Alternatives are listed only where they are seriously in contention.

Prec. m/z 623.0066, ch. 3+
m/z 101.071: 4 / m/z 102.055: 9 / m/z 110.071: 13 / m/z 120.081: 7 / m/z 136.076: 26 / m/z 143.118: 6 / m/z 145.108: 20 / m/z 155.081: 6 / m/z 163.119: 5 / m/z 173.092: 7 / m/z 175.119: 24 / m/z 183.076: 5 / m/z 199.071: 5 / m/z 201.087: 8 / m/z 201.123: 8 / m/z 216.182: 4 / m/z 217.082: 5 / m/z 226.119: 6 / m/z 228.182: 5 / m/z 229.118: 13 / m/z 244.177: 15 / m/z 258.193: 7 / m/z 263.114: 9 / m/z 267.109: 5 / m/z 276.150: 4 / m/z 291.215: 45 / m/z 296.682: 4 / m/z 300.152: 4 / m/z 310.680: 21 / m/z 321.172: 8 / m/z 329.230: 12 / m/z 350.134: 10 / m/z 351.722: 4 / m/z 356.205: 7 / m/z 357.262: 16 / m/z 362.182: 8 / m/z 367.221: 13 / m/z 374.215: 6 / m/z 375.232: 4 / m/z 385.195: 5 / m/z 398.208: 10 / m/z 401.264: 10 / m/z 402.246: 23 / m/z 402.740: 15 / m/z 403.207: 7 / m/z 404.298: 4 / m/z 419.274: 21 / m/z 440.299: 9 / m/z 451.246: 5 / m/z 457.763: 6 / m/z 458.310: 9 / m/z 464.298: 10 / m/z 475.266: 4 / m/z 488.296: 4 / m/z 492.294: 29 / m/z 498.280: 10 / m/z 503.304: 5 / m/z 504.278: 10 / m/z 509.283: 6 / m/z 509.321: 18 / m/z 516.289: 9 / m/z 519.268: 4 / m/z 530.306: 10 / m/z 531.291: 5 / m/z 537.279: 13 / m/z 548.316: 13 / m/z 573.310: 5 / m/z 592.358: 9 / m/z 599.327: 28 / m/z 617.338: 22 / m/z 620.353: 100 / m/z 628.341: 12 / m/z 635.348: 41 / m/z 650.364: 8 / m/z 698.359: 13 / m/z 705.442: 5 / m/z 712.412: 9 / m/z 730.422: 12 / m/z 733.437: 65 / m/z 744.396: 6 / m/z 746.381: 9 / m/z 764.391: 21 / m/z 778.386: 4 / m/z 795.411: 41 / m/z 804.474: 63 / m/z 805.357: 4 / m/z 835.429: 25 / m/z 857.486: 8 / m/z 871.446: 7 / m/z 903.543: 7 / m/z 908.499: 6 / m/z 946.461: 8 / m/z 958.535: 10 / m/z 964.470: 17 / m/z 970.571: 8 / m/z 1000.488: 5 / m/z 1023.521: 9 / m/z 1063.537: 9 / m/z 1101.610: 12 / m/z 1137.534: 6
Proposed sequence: [+144.1021]-IAYQLAVEAESEQK[+144.1021]
Match confidence: 0.99
Mods: an iTRAQ 4-plex tag on the N-terminus and an iTRAQ 4-plex tag on K14 | Molecular formula: C77[13C]6H135N19[15N]2O27 | Share of listed intensity explained: 56% | Bonds covered: 13 of 13 | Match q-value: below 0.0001 | Neutral mass: 1865.998 Da | Order taken from the database: none
Assignments: 101.071 imm(Q); 102.055 imm(E); 136.076 imm(Y); 145.108 intact tag; 173.092 internal-EA-CO; 183.076 internal-EA-H2O; 199.071 internal-ES-H2O; 201.087 internal-EA; 201.123 internal-VE-CO; 217.082 internal-ES; 229.118 internal-VE; 258.193 b1; 291.215 y1; 329.230 b2; 401.264 y2-H2O; 402.246 y2-NH3; 419.274 y2; 464.298 a3; 492.294 b3; 530.306 y3-H2O; 531.291 y3-NH3; 537.279 y13+++; 548.316 y3; 592.358 a4; 617.338 y4-H2O; 620.353 b4; 635.348 y4; 705.442 a5; 733.437 b5; 746.381 y5-H2O; 764.391 y5; 804.474 b6; 835.429 y6; 903.543 b7; 946.461 y7-H2O; 964.470 y7; 1063.537 y8

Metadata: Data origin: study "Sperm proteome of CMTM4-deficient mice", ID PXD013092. The origin of the sample is Mus musculus. The sample: material: sperm; itraq mix: Cmtm4 knockout and wild type. Digestion enzyme: trypsin. MS used: Q Exactive.